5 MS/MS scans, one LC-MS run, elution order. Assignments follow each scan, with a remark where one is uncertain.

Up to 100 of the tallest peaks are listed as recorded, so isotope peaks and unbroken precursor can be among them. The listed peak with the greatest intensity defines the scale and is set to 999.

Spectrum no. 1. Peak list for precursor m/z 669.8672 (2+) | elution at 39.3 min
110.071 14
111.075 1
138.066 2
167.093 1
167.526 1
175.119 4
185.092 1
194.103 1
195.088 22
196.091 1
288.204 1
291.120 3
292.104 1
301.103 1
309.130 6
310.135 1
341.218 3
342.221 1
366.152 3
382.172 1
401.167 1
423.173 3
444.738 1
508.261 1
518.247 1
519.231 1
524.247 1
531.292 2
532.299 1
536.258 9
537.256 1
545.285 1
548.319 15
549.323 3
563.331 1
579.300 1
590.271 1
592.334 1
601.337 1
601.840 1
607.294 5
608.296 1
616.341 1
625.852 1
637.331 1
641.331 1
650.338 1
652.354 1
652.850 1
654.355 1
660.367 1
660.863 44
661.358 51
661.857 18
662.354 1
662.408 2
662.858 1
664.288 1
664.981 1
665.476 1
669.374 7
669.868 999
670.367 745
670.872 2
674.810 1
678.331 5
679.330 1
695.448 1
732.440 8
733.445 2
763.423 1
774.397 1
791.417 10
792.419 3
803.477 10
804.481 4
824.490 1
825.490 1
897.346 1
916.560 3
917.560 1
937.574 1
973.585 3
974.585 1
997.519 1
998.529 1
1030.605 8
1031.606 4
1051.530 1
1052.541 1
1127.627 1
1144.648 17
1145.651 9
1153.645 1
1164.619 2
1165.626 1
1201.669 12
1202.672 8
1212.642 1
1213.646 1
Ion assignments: 110.071 imm. H, 111.075 imm. H iso1, 167.093 a2, 175.119 y1, 195.088 b2, 196.091 b2 iso1, 288.204 y2, 291.120 b3-H2O, 292.104 b3-NH3, 309.130 b3, 310.135 b3 iso1, 366.152 b4, 423.173 b5, 444.738 b10++, 508.261 a6, 518.247 b6-H2O, 519.231 b6-NH3, 531.292 y4-NH3, 532.299 y4-NH3 iso1, 536.258 b6, 537.256 b6 iso1, 548.319 y4, 549.323 y4 iso1, 579.300 a7, 590.271 b7-NH3, 601.337 y12++, 601.840 y12++ iso1, 607.294 b7, 608.296 b7 iso1, 650.338 a8, 660.863 prec-H2O++, 661.358 prec-NH3++, 661.857 prec-NH3++ iso1, 662.354 prec-NH3++ iso2, 662.858 prec-NH3++ iso3, 669.868 prec++, 670.367 prec++ iso1, 670.872 prec++ iso2, 678.331 b8, 679.330 b8 iso1, 732.440 y6, 733.445 y6 iso1, 763.423 a9, 774.397 b9-NH3, 791.417 b9, 792.419 b9 iso1, 803.477 y7, 804.481 y7 iso1, 916.560 y8, 917.560 y8 iso1, 973.585 y9, 974.585 y9 iso1, 1030.605 y10, 1031.606 y10 iso1, 1051.530 b11, 1052.541 b11 iso1, 1127.627 y11-NH3, 1144.648 y11, 1145.651 y11 iso1, 1164.619 b12, 1165.626 b12 iso1, 1201.669 y12, 1202.672 y12 iso1
ID: HGNGGLAALPYLR
Certainty: 99%
Calculated mass: 1337.7204 Da; Error: -0.4 ppm; Stretches of unproven order: none

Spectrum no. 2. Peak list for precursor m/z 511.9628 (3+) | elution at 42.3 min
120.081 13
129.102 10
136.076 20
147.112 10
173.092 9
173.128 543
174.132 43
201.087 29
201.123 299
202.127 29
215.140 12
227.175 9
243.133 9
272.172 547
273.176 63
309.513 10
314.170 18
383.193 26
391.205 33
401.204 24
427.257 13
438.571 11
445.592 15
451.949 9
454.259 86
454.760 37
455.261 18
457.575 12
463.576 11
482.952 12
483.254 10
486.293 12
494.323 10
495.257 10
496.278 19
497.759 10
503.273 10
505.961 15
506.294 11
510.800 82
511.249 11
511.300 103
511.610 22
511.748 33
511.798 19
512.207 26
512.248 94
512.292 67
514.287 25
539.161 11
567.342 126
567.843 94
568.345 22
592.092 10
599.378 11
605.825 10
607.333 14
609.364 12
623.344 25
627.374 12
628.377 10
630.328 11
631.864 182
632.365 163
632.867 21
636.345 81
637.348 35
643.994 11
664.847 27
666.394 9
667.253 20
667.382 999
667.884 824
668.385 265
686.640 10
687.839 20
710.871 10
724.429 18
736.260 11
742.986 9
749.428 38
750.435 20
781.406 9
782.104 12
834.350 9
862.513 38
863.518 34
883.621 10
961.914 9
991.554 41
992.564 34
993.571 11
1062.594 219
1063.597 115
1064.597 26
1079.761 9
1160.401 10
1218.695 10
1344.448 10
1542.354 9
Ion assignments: 173.092 internal AE-CO, 173.128 a2, 174.132 a2 iso1, 201.087 internal AE, 201.123 b2, 202.127 b2 iso1, 215.140 internal EL-CO, 227.175 internal LL, 243.133 internal EL, 272.172 y2, 273.176 y2 iso1, 314.170 internal LAE, 383.193 b4-H2O, 401.204 b4, 427.257 internal LAEL, 454.259 y8++, 454.760 y8++ iso1, 455.261 y8++ iso2, 482.952 y13+++, 486.293 a5, 496.278 b5-H2O, 505.961 prec-H2O+++, 506.294 prec-H2O+++ iso1, 514.287 b5, 567.342 y10++, 567.843 y10++ iso1, 568.345 y10++ iso2, 599.378 a6, 609.364 b6-H2O, 623.344 b12-NH3++, 627.374 b6, 628.377 b6 iso1, 631.864 b12++, 632.365 b12++ iso1, 632.867 b12++ iso2, 636.345 y6-H2O, 637.348 y6-H2O iso1, 667.382 y12++, 667.884 y12++ iso1, 668.385 y12++ iso2, 724.429 b7, 862.513 b8-H2O, 863.518 b8-H2O iso1
ID: SLAELLPRPAVDPR
Certainty: 90%
Calculated mass: 1532.8675 Da; Error: -0.6 ppm; Stretches of unproven order: A3-E4, R8-D12, P13-R14

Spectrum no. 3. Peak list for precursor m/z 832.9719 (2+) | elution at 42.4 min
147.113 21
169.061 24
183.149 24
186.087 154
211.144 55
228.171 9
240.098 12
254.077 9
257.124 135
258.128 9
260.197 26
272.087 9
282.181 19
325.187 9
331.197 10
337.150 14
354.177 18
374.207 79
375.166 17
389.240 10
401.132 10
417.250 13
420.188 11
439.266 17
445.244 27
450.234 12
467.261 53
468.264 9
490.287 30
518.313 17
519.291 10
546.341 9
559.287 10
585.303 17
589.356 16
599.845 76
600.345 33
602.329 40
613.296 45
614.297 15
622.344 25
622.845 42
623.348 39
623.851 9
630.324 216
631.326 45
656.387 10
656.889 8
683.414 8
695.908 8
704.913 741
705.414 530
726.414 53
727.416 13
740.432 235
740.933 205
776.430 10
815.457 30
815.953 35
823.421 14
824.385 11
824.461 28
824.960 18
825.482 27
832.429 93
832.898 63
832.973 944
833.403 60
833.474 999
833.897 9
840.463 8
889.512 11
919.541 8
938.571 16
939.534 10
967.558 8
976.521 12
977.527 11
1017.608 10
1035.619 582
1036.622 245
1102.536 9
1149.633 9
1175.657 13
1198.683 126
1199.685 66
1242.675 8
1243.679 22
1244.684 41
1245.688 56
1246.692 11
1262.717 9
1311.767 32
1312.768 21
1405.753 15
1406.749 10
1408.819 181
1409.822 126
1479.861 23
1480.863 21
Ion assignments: 147.113 y1, 169.061 b2-NH3, 183.149 internal PL-CO, 186.087 b2, 211.144 internal PL, 240.098 b3-NH3, 257.124 b3, 258.128 b3 iso1, 260.197 y2, 282.181 internal APL, 337.150 b4-NH3, 354.177 b4, 374.207 internal PLY, 389.240 y3, 439.266 a5, 445.244 internal APLY, 450.234 b5-NH3, 467.261 b5, 468.264 b5 iso1, 490.287 y4, 518.313 y9++, 546.341 internal PIVHV, 589.356 y5, 599.845 y10++, 600.345 y10++ iso1, 602.329 a6, 613.296 b6-NH3, 614.297 b6-NH3 iso1, 630.324 b6, 631.326 b6 iso1, 656.387 y11++, 656.889 y11++ iso1, 683.414 internal PLYPIV, 695.908 y12-H2O++, 704.913 y12++, 705.414 y12++ iso1, 726.414 y6, 727.416 y6 iso1, 740.432 y13++, 740.933 y13++ iso1, 824.461 prec-NH3++, 824.960 prec-NH3++ iso1, 825.482 y7, 832.973 prec++, 833.474 prec++ iso1, 840.463 b8, 938.571 y8, 939.534 b9, 1017.608 y9-H2O, 1035.619 y9, 1036.622 y9 iso1, 1175.657 b11, 1198.683 y10, 1199.685 y10 iso1, 1311.767 y11, 1312.768 y11 iso1, 1405.753 b13, 1406.749 b13 iso1, 1408.819 y12, 1409.822 y12 iso1, 1479.861 y13, 1480.863 y13 iso1
ID: GQAPLYPIVHVTELK
Certainty: 99%
Calculated mass: 1663.9297 Da; Error: -0.3 ppm; Stretches of unproven order: G1-Q2

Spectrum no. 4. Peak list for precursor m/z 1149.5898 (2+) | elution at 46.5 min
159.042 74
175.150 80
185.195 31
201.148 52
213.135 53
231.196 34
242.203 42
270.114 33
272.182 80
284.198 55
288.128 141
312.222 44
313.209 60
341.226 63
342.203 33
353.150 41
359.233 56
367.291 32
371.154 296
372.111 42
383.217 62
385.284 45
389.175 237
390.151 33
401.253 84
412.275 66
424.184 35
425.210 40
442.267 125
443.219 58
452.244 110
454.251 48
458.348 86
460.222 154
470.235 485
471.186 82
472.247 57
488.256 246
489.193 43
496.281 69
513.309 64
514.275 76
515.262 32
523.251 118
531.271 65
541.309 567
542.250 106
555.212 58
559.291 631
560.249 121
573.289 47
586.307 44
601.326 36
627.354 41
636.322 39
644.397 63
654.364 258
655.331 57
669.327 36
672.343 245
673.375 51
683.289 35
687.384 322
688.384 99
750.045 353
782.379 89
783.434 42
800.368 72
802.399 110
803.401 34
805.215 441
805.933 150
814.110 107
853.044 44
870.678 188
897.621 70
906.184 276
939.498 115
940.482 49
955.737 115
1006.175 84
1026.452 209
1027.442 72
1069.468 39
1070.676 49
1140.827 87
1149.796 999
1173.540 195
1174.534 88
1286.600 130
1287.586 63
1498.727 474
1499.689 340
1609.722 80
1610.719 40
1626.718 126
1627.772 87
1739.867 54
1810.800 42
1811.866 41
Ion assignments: 371.154 b4-H2O, 672.343 b7, 939.498 y8
ID: SAETVAIQPDIFSHDTQGLLR
Certainty: 60%
Other contenders: other (40%)

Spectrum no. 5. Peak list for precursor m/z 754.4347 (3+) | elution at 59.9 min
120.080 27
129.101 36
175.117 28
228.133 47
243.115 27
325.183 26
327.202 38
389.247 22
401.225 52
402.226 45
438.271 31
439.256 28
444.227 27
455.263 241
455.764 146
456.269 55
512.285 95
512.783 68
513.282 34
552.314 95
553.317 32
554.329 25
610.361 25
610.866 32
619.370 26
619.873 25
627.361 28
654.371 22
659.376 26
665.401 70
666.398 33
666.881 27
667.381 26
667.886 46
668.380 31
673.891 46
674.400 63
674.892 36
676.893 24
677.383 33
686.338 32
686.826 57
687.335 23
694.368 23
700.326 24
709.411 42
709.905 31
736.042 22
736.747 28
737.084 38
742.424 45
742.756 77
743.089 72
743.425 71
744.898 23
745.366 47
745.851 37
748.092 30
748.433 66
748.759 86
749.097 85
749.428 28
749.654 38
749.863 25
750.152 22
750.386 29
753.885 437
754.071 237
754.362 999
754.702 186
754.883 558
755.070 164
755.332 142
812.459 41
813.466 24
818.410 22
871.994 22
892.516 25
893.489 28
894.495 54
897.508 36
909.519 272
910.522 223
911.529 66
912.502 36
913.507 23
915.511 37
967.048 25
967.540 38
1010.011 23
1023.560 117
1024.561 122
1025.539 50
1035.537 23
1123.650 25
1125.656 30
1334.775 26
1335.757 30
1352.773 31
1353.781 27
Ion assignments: 120.080 imm. F, 129.101 a2, 175.117 y1, 228.133 internal LN, 325.183 b4-H2O, 389.247 y3, 438.271 b5-H2O, 455.263 y7++, 455.764 y7++ iso1, 456.269 y7++ iso2, 512.285 y8++, 512.783 y8++ iso1, 513.282 y8++ iso2, 552.314 y4, 553.317 y4 iso1, 665.401 y5, 666.398 y5 iso1, 673.891 y11++, 709.411 y12++, 748.433 prec-H2O+++, 812.459 y6, 813.466 y6 iso1, 894.495 y16-H2O++, 897.508 b10-H2O, 909.519 y7, 910.522 y7 iso1, 911.529 y7 iso2, 915.511 b10, 1023.560 y8, 1024.561 y8 iso1, 1125.656 b12, 1334.775 b14-H2O, 1335.757 b14-NH3, 1352.773 b14, 1353.781 b14 iso1
ID: GVSVLTTSVAPLLNPFIYTLR
Certainty: 99%
Calculated mass: 2260.2831 Da; Error: -0.4 ppm; Stretches of unproven order: G1-V9, P11-L12, T19-L20

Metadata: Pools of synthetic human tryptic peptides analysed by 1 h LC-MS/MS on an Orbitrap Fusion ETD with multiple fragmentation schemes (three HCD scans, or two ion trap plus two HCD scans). Sample details: run type: standard. Fragmented by HCD. No biological sample was used; the peptides were synthesised.